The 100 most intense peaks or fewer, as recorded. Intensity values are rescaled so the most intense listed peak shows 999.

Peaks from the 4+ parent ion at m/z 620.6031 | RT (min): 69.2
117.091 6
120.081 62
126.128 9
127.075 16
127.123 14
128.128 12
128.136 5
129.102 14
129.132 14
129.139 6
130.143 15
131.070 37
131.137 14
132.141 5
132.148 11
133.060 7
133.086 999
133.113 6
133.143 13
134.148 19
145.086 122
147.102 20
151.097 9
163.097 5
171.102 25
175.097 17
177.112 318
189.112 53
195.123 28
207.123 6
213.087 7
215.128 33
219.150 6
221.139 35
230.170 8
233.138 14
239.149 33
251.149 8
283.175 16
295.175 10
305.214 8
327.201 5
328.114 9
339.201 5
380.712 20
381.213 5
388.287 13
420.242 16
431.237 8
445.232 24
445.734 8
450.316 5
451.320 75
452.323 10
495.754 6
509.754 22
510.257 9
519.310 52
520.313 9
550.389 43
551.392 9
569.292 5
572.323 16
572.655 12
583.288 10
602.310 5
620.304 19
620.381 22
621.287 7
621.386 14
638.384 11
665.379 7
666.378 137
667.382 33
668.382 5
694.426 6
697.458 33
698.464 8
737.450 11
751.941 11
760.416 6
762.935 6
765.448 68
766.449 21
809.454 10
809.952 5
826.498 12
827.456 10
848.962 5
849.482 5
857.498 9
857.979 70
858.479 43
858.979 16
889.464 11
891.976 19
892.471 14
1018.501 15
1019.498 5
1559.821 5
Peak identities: 451.320 [y1 +K(+304.21)], 550.389 [y2 +V], 697.458 [y3 +F], 826.498 [y4 +E], 694.426 [y6++ +K(+304.21)Q(+0.98)], 751.941 [y7++ +D], 809.454 [y8++ +D], 857.979 [y9++ +P], 572.323 [y9+++], 420.242 [b1 +(+304.21)-D], 519.310 [b2 +V], 666.378 [b3 +F], 765.448 [b4 +V], 762.935 [b8++], 827.456 [b9++ +Q(+0.98)], 891.976 [b10++ +E], 638.384 [a3], 737.450 [a4], 328.114 [int. PDD], 760.416 [int. PDDK(+304.21)], 889.464 [int. PDDK(+304.21)Q(+0.98)], 1018.501 [int. PDDK(+304.21)Q(+0.98)E], 120.081 [imm F], 305.214 [cleaved tag], 126.128 [reporter], 127.123 [reporter], 128.128 [reporter], 128.136 [reporter], 129.132 [reporter], 129.139 [reporter], 130.143 [reporter], 131.137 [reporter], 132.141 [reporter], 132.148 [reporter], 133.143 [reporter], 134.148 [reporter], 452.323 [y1 13C], 520.313 [b2 13C], 551.392 [y2 13C], 572.655 [y9+++ 13C], 667.382 [b3 13C], 668.382 [b3 13C2], 698.464 [y3 13C], 766.449 [b4 13C], 809.952 [y8++ 13C], 858.479 [y9++ 13C], 858.979 [y9++ 13C2], 892.471 [b10++ 13C], 1019.498 [int. PDDK(+304.21)Q(+0.98)E 13C]
Interpretation: (+304.21)-DVFVPDDK(+304.21)Q(+0.98)EFVK(+304.21)
ID confidence: firm, 99%
Modified residues: a TMTpro tag on the N-terminus, a TMTpro tag on K8, deamidation on Q9 and a TMTpro tag on K13 | Molecular formula: C96[13C]21H182N18[15N]6O33 | Precursor mass error: +0.2 ppm | Matched intensity: 33% | Bonds covered: 12 of 12 | Species: Homo sapiens | Precursor neutral mass: 2478.383 Da | Residues the ladder does not order: none

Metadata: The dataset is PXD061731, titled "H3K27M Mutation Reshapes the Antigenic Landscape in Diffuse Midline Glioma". Biological source: Homo sapiens. Sample details: strain: BT245; material: cells; genotype: H3K27M mutant (parental); health: diffuse midline glioma, H3K27-altered; treatment: untreated; medium: tumour stem medium; extract: HLA class I immunoprecipitation (W6/32). Digested with trypsin. MS/MS on Orbitrap Exploris 480, fragmentation by HCD.